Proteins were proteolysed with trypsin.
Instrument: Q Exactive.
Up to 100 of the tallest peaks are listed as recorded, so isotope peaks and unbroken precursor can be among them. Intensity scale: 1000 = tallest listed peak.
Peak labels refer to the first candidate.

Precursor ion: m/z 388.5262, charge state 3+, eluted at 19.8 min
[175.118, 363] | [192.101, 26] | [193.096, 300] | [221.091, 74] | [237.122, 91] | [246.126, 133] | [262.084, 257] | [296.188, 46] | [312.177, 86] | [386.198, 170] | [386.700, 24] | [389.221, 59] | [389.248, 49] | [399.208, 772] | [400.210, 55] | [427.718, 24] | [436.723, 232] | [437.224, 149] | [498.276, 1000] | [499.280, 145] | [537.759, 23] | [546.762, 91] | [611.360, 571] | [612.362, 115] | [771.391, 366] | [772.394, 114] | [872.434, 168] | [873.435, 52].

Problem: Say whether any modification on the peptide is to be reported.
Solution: Yes. Mods: carbamidomethylation on C5.

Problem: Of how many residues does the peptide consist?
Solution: The peptide has 10 residues.

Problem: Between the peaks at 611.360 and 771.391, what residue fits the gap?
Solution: The distance between the peaks is 160.031, which fits the residue mass of cysteine (C) with carbamidomethylation, 160.031.

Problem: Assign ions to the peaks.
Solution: y1 +R 175.118, y2 +H 312.177, y3 +S 399.208, y5 +VI 611.360, y6 +C[Carbamidomethyl] 771.391, y6^2 386.198, y7 +T 872.434, y7^2 436.723, y9^2 +GY 546.762, y7-H2O^2 427.718, y9-H2O^2 537.759, GY-CO internal 193.096, GY internal 221.091, TC[Carbamidomethyl] internal 262.084, y6^2 M+1 386.700, y3 M+1 400.210, y7^2 M+1 437.224, y5 M+1 612.362, y6 M+1 772.394, y7 M+1 873.435

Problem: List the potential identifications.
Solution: AGYTC[Carbamidomethyl]VISHR, 0.95